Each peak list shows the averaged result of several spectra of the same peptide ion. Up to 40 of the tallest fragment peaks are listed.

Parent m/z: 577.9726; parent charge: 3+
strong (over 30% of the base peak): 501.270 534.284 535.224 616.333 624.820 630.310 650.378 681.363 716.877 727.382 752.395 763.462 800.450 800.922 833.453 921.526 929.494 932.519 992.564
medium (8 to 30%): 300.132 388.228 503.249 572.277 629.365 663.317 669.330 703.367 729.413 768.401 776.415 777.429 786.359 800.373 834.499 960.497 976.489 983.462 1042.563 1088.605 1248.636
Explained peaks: 501.270 [y5+]; 629.365 [y6+ +K]; 833.453 [y8+ +GF]; 932.519 [y9+ +V]; 1088.605 [y11+ +GV]; 1248.636 [y12+ +C(+57.02)]; 624.820 [y12++]; 681.363 [y13++ +L]; 716.877 [y14++ +A]; 752.395 [y15++ +A]; 800.922 [y16++ +P]; 534.284 [y16+++]; 300.132 [b3+ +MPA]; 800.373 [b8+]
Best candidate: MPAALC(+57.02)GVVGFKPTAGR 0.99
Intensity explained: 43% | Bond coverage: 10 of 16

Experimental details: The sample was taken from Zea mays. Fragmentation by CID.